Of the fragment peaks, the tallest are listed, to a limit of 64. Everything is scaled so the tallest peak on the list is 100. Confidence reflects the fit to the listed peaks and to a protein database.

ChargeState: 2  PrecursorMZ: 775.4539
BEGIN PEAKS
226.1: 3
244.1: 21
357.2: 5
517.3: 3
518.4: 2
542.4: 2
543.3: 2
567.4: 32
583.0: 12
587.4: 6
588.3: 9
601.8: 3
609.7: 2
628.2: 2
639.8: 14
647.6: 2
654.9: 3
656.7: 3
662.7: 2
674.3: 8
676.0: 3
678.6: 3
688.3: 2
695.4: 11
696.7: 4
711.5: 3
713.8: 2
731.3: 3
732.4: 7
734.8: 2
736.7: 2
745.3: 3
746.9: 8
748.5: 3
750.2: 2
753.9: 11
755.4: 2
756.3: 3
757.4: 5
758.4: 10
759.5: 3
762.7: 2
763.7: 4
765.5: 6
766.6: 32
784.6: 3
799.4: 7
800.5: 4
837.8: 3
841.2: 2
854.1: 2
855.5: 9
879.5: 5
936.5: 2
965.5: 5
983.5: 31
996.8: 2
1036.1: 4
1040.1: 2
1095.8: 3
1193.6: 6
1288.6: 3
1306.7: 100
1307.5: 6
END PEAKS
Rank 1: AQALASELAQPLIPK - very strong
Elemental formula: C70H120N18O21; Mass error: +3.7 ppm; Explained intensity: 58%; Protein: FAD-linked oxidase (BAE27_12315, A0A1E7YK78); Organism: Acidithiobacillus caldus; Order not fixed by the main ion series: A1-S6, L8-A9, P11-L12, P14-K15
What each peak is: y2-H2O (226.1), y2 (244.1), y3 (357.2), b6 (542.4), y5 (567.4), y6 (695.4), y7-H2O (748.5), p-H2O²⁺ (766.6), b9 (855.5), y8 (879.5), b10-H2O (965.5), b10 (983.5), b12 (1193.6), b13-H2O (1288.6), b13 (1306.7), b13 iso1 (1307.5)

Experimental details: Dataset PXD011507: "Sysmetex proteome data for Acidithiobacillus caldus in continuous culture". Biological source: Acidithiobacillus caldus. Experimental condition: strain: DSM 8584; genome: GCF_000175575.2; setting: axenic continuous culture, 38 °C; medium: Mackintosh basal salt medium with 5 mM potassium tetrathionate, pH 2.0. The enzyme used for digestion was trypsin. Instrument = LTQ Orbitrap Elite; fragmentation = CID. Fragment m/z values are accurate only to about 0.5.